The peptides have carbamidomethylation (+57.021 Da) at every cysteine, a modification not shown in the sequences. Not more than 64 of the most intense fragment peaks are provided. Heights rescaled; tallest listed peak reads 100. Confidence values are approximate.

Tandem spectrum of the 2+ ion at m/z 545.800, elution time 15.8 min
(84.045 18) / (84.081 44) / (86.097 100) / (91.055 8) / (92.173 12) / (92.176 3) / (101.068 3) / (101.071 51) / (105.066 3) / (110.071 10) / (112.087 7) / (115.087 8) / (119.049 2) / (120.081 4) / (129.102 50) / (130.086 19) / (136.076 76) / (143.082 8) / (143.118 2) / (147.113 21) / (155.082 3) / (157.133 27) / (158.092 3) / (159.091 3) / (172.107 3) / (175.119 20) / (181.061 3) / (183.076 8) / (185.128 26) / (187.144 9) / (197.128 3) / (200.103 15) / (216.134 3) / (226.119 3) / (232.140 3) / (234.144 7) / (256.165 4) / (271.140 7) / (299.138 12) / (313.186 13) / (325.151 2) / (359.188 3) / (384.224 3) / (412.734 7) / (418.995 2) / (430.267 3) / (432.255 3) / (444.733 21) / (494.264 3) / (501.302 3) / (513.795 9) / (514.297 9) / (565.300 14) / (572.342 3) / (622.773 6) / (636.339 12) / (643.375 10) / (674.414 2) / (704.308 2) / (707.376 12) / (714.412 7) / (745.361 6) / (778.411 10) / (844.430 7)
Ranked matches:
- IAQAAAAM(+15.99)LSK - high
Modified residues: oxidation on M8
Elemental formula: C46H83N13O15S
Calculated mass: 1089.5852 Da
Explained intensity: 62%
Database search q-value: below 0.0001
From protein: Transport protein, extracellular solute-binding protein (VSAL_I0095, B6EP54)
Position in protein: 370-380
Residues whose order the peaks leave open: I1-A2, M8-L9
Peaks accounted for: 84.045 imm(Q-NH3), 84.081 imm(K-NH3), 86.097 imm(L/I), 101.071 imm(Q), 129.102 y1-H2O, 130.086 y1-NH3, 147.113 y1, 157.133 a2, 185.128 b2, 216.134 y2-H2O, 234.144 y2, 271.140 int(AQA), 313.186 b3, 384.224 b4, 430.267 y4-CH4SO, 444.733 y9-H2O++, 494.264 y4, 501.302 y5-CH4SO, 565.300 y5, 572.342 y6-CH4SO, 636.339 y6, 643.375 y7-CH4SO, 707.376 y7, 714.412 y8-CH4SO, 778.411 y8

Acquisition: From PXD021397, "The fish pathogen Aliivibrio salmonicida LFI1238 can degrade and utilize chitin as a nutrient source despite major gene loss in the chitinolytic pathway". The material is from Aliivibrio salmonicida LFI1238. The proteins underwent trypsin digestion. Instrument: Q Exactive (fragmentation by HCD).